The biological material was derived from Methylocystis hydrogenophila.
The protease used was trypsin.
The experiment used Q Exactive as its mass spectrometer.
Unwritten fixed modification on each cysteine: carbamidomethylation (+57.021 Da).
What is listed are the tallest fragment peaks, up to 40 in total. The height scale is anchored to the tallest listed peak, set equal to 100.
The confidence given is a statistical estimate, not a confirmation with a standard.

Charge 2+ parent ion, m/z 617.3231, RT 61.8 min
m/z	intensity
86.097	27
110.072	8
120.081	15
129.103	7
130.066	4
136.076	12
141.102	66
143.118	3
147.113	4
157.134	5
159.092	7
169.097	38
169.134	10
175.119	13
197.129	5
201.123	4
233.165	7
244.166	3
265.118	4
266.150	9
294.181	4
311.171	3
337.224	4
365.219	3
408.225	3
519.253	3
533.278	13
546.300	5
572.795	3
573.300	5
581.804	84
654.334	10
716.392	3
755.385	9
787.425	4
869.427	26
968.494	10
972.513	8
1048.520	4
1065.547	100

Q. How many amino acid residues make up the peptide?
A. Residue count: 12.

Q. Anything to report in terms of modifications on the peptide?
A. None to report.

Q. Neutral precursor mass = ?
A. The neutral mass is 1232.632 Da, from (m/z − 1.00728) × 2.

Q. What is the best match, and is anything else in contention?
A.
- APPVNTGFAGFR, 99%

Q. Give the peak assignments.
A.
120.081: imm F
141.102: a2
169.097: b2
169.134: internal PV-CO
175.119: y1
197.129: internal PV
266.150: b3
294.181: internal PPV
311.171: internal PVN
337.224: a4
365.219: b4
408.225: internal PPVN
533.278: y10++
572.795: y11-H2O++
581.804: y11++
654.334: y6
755.385: y7
869.427: y8
968.494: y9
1048.520: y10-NH3
1065.547: y10

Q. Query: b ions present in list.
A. b2, b3 and b4.

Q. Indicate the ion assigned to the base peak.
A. m/z 1065.547 is assigned as y10, that is, the last 10 residues (PVNTGFAGFR), charge 1+.

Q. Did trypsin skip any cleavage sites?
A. Zero.